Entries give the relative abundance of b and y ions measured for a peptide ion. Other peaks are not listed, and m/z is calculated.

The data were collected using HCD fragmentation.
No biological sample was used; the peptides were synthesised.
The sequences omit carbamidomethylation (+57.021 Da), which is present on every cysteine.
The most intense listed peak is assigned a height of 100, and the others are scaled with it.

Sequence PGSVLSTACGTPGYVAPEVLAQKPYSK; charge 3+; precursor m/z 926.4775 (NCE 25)
147.113(7%) "y1"
155.081(9%) "b2"
234.145(4%) "y2"
242.114(13%) "b3"
341.182(23%) "b4"
397.208(3%) "y3"
454.266(37%) "b5"
494.261(35%) "y4"
517.306(6%) "y9(2+)"
541.298(18%) "b6"
622.356(13%) "y5"
630.353(100%) "y11(2+)"
642.346(8%) "b7"
665.872(38%) "y12(2+)"
713.383(15%) "b8"
715.406(11%) "y13(2+)"
750.414(13%) "y6"
821.452(31%) "y7"
873.413(12%) "b9"
873.975(51%) "y16(2+)"
924.499(8%) "y17(2+)"
930.435(5%) "b10"
934.536(23%) "y8"
953.009(14%) "y18(2+)"
1031.483(42%) "b11"
1033.025(24%) "y19(2+)"
1068.543(23%) "y20(2+)"
1119.067(20%) "y21(2+)"
1162.583(27%) "y22(2+)"
1185.557(18%) "b13"
1219.125(15%) "y23(2+)"
1259.699(86%) "y11"
1330.737(27%) "y12"
1348.620(13%) "b14"
1447.689(10%) "b15"
1518.726(22%) "b16"

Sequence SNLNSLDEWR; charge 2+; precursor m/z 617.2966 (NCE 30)
175.119(10%) "y1"
202.082(100%) "b2"
315.166(17%) "b3"
361.198(22%) "y2"
429.209(3%) "b4"
490.241(17%) "y3"
516.241(3%) "b5"
516.759(1%) "y8(2+)"
605.268(39%) "y4"
629.325(1%) "b6"
718.352(26%) "y5"
805.384(61%) "y6"
919.427(86%) "y7"
1032.511(36%) "y8"

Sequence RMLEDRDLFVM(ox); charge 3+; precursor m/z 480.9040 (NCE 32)
166.053(81%) "y1"
201.120(10%) "b3(2+)"
265.122(8%) "y2"
401.205(3%) "b6(2+)"
458.719(60%) "b7(2+)"
515.261(46%) "b8(2+)"
530.276(11%) "b4"
588.795(100%) "b9(2+)"
638.329(27%) "b10(2+)"
645.302(10%) "b5"

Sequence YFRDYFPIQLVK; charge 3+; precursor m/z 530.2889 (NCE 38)
147.113(46%) "y1"
244.166(5%) "y4(2+)"
246.181(25%) "y2"
291.637(8%) "b4(2+)"
311.139(5%) "b2"
349.234(34%) "y6(2+)"
359.265(24%) "y3"
467.240(8%) "b3"
487.324(31%) "y4"
582.267(100%) "b4"
600.408(33%) "y5"
697.461(82%) "y6"
713.398(2%) "y11(2+)"
745.330(91%) "b5"
892.399(52%) "b6"

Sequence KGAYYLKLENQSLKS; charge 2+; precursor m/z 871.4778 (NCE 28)
106.050(1%) "y1"
186.124(2%) "b2"
234.145(52%) "y2"
257.161(10%) "b3"
347.229(10%) "y3"
403.206(2%) "y7(2+)"
420.224(22%) "b4"
434.261(16%) "y4"
583.287(27%) "b5"
654.851(6%) "b11(2+)"
661.869(2%) "y11(2+)"
676.362(18%) "y6"
696.372(42%) "b6"
698.367(22%) "b12(2+)"
743.401(6%) "y12(2+)"
754.909(41%) "b13(2+)"
778.920(8%) "y13(2+)"
805.405(15%) "y7"
807.430(29%) "y14(2+)"
818.956(100%) "b14(2+)"
824.466(25%) "b7"
918.489(25%) "y8"
937.551(14%) "b8"
1046.584(28%) "y9"
1066.593(14%) "b9"
1159.668(17%) "y10"
1180.636(8%) "b10"
1308.695(11%) "b11"
1322.731(11%) "y11"
1395.727(9%) "b12"
1485.795(4%) "y12"
1508.811(18%) "b13"
1613.853(2%) "y14"

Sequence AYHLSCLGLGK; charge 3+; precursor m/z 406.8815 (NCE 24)
147.113(20%) "y1"
159.113(2%) "y3(2+)"
204.134(38%) "y2"
235.108(8%) "b2"
244.166(2%) "y5(2+)"
286.645(2%) "b5(2+)"
317.218(18%) "y3"
324.181(2%) "y6(2+)"
366.660(13%) "b6(2+)"
372.167(12%) "b3"
374.240(100%) "y4"
485.251(10%) "b4"
487.324(25%) "y5"
492.768(7%) "y9(2+)"
572.283(14%) "b5"
574.300(9%) "y10(2+)"
647.354(3%) "y6"
732.313(31%) "b6"
734.387(4%) "y7"
847.471(4%) "y8"
902.419(4%) "b8"

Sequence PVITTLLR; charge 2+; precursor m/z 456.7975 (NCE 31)
175.119(6%) "y1"
197.128(50%) "b2"
288.203(2%) "y2"
310.213(7%) "b3"
401.287(3%) "y3"
411.260(2%) "b4"
502.335(11%) "y4"
603.382(43%) "y5"
716.466(100%) "y6"
815.535(25%) "y7"

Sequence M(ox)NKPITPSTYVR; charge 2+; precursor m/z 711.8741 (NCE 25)
175.119(2%) "y1"
262.086(21%) "b2"
390.181(25%) "b3"
517.287(3%) "y9(2+)"
581.335(11%) "y10(2+)"
600.317(3%) "b5"
638.356(1%) "y11(2+)"
701.365(6%) "b6"
722.383(15%) "y6"
823.431(10%) "y7"
936.515(3%) "y8"
1033.568(100%) "y9"
1161.663(3%) "y10"

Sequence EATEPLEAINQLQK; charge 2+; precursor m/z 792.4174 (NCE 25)
147.113(7%) "y1"
201.087(5%) "b2"
275.171(5%) "y2"
302.135(13%) "b3"
388.255(4%) "y3"
431.177(16%) "b4"
516.314(5%) "y4"
577.332(64%) "y10(2+)"
630.357(21%) "y5"
641.854(6%) "y11(2+)"
727.896(4%) "y13(2+)"
743.441(11%) "y6"
770.357(10%) "b7"
814.478(25%) "y7"
943.521(19%) "y8"
954.478(5%) "b9"
1056.605(11%) "y9"
1153.658(100%) "y10"
1282.700(7%) "y11"

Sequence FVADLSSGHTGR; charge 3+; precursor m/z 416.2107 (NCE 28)
175.119(7%) "y1"
232.140(17%) "y2"
235.627(11%) "y4(2+)"
247.144(62%) "b2"
264.138(10%) "y5(2+)"
307.654(30%) "y6(2+)"
318.181(3%) "b3"
333.188(26%) "y3"
351.170(74%) "y7(2+)"
407.712(76%) "y8(2+)"
433.208(1%) "b4"
465.225(39%) "y9(2+)"
470.247(14%) "y4"
500.744(100%) "y10(2+)"
527.268(30%) "y5"
546.292(1%) "b5"
550.278(10%) "y11(2+)"
614.300(48%) "y6"
701.333(78%) "y7"
814.417(15%) "y8"
929.444(8%) "y9"
1000.481(2%) "y10"

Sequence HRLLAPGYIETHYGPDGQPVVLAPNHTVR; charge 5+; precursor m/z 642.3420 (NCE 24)
175.119(7%) "y1"
260.671(7%) "b4(2+)"
296.190(27%) "b5(2+)"
344.716(9%) "b6(2+)"
362.198(25%) "y6(2+)"
373.227(12%) "b7(2+)"
397.717(17%) "y7(2+)"
401.572(56%) "y11(3+)"
454.259(15%) "y8(2+)"
454.759(37%) "b8(2+)"
463.586(5%) "b12(3+)"
503.793(31%) "y9(2+)"
511.301(14%) "b9(2+)"
512.294(6%) "y4"
533.958(4%) "y15(3+)"
536.948(8%) "b14(3+)"
553.327(10%) "y10(2+)"
575.822(16%) "b10(2+)"
591.373(32%) "b5"
601.854(100%) "y11(2+)"
607.320(9%) "y17(3+)"
607.641(14%) "b16(3+)"
626.337(17%) "y5"
626.346(17%) "b11(2+)"
626.648(10%) "b17(3+)"
669.334(69%) "b18(3+)"
686.689(7%) "y19(3+)"
694.875(8%) "b12(2+)"
701.685(8%) "b19(3+)"
723.390(67%) "y6"
734.708(11%) "b20(3+)"
767.398(9%) "y21(3+)"
767.731(18%) "b21(3+)"
794.427(21%) "y7"
800.434(14%) "y15(2+)"
804.918(6%) "b14(2+)"
828.944(11%) "y16(2+)"
840.759(8%) "y23(3+)"
873.110(7%) "y24(3+)"
907.511(17%) "y8"
908.510(13%) "b8"
910.476(8%) "y17(2+)"
910.958(7%) "b16(2+)"
939.468(8%) "b17(2+)"
1003.498(45%) "b18(2+)"
1006.579(12%) "y9"

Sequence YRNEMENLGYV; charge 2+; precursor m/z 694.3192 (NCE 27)
118.086(7%) "y1"
281.150(31%) "y2"
320.172(3%) "b2"
338.171(4%) "y3"
451.255(4%) "y4"
469.195(8%) "b7(2+)"
525.737(8%) "b8(2+)"
554.248(13%) "b9(2+)"
563.257(9%) "b4"
635.780(5%) "b10(2+)"
694.341(87%) "y6"
823.340(12%) "b6"
937.383(25%) "b7"
1050.467(29%) "b8"
1107.489(100%) "b9"
1270.552(10%) "b10"

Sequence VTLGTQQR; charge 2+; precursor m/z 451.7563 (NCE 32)
175.119(7%) "y1"
201.123(26%) "b2"
266.646(1%) "y4(2+)"
295.156(1%) "y5(2+)"
303.178(4%) "y2"
351.698(5%) "y6(2+)"
402.222(1%) "y7(2+)"
431.236(7%) "y3"
532.284(15%) "y4"
589.305(100%) "y5"
702.389(90%) "y6"
803.437(31%) "y7"

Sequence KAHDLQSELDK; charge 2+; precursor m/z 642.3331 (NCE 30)
147.113(20%) "y1"
200.139(10%) "b2"
262.140(25%) "y2"
337.198(10%) "b3"
375.224(12%) "y3"
452.225(9%) "b4"
455.225(9%) "b8(2+)"
542.767(100%) "y9(2+)"
565.309(3%) "b5"
569.280(9%) "b10(2+)"
578.286(25%) "y10(2+)"
591.298(9%) "y5"
693.368(4%) "b6"
719.357(8%) "y6"
832.441(20%) "y7"
909.442(11%) "b8"
947.468(29%) "y8"
1022.527(15%) "b9"
1084.527(17%) "y9"
1137.553(21%) "b10"
1155.564(22%) "y10"